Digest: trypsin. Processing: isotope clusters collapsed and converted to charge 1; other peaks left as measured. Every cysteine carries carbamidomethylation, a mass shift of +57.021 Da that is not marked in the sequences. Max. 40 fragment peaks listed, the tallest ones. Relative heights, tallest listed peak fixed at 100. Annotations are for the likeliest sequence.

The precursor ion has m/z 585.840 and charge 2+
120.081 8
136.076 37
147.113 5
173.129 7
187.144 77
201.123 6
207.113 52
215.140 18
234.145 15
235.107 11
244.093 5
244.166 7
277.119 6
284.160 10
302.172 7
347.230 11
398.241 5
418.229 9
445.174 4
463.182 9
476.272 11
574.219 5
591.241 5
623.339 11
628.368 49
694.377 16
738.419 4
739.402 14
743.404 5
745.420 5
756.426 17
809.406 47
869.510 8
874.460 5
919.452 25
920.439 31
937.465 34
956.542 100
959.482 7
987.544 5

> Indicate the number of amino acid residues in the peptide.
A total of 11 residues.

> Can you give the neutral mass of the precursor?
Take the m/z, subtract 1.00728, multiply what remains by 2, and you get 1169.665 Da.

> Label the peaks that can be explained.
147.113 -> y1 +K; 244.166 -> y2 +P; 418.229 -> y4 +SS; 628.368 -> y6 +PI; 756.426 -> y7 +Q; 869.510 -> y8 +I; 956.542 -> y9 +S; 215.140 -> b2 +TI; 302.172 -> b3 +S; 738.419 -> y7-H2O; 739.402 -> y7-NH3; 284.160 -> b3-H2O; 623.339 -> b6-NH3; 187.144 -> a2; 173.129 -> internal IS-CO; 201.123 -> internal IS

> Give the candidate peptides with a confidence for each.
TISIQPISSPK, 99%

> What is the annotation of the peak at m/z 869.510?
The signal at m/z 869.510 is annotated y8: the last 8 residues (IQPISSPK), charge 1+.

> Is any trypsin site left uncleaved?
No.

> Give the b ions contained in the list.
b2 and b3.